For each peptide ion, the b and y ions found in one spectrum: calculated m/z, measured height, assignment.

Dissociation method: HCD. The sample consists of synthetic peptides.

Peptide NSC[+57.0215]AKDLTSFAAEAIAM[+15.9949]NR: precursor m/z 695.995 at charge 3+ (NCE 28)
(507.23, 10000) = y4
(691.36, 9102) = y6
(620.32, 8599) = y5
(891.44, 6499) = y8
(820.40, 6099) = y7
(598.27, 5898) = b11^2+
(698.31, 3401) = b13^2+
(633.79, 3201) = b12^2+
(436.20, 2900) = y3
(977.44, 2300) = b9
(962.47, 2000) = y9
(1195.54, 1700) = b11
(562.76, 1600) = b10^2+
(289.16, 1500) = y2
(733.83, 1300) = b14^2+
(890.40, 1300) = b8
(1124.50, 1300) = b10
(789.36, 1100) = b7
(175.12, 900) = y1
(362.11, 800) = b3
(489.22, 800) = b9^2+
(202.08, 700) = b2
(433.15, 600) = b4
(346.18, 500) = y6^2+
(790.37, 500) = b15^2+
(1266.58, 500) = b12
(310.66, 300) = y5^2+
(1109.54, 300) = y10
(445.71, 200) = b8^2+
(446.22, 200) = y8^2+
(1466.66, 200) = b14

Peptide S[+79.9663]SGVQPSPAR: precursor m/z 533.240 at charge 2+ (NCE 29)
(527.29, 10000) = y5
(655.35, 3101) = y6
(343.21, 700) = y3
(411.13, 400) = b4
(175.12, 300) = y1
(430.24, 300) = y4
(754.42, 300) = y7
(811.44, 300) = y8
(328.18, 200) = y6^2+
(255.04, 100) = b2
(539.19, 100) = b5

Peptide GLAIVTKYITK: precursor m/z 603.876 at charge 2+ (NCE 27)
(852.52, 10000) = y7
(242.15, 6499) = b3
(753.45, 5898) = y6
(518.82, 5698) = y9^2+
(483.31, 3101) = y8^2+
(965.60, 3000) = y8
(1036.64, 2600) = y9
(171.11, 2300) = b2
(355.23, 2300) = b4
(248.16, 1500) = y2
(959.59, 1200) = b9
(147.11, 1100) = y1
(454.30, 1100) = b5
(524.31, 1100) = y4
(652.40, 1100) = y5
(426.76, 800) = y7^2+
(846.51, 800) = b8
(1060.64, 800) = b10
(361.24, 600) = y3
(575.37, 500) = y10^2+
(555.35, 400) = b6
(683.45, 200) = b7

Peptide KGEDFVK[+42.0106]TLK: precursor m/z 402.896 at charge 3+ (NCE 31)
(531.35, 10000) = y4
(577.26, 5498) = b5
(147.11, 4600) = y1
(430.19, 4500) = b4
(260.20, 3101) = y2
(361.24, 2800) = y3
(315.17, 2100) = b3
(630.42, 1700) = y5
(676.33, 700) = b6
(186.12, 200) = b2
(266.18, 200) = y4^2+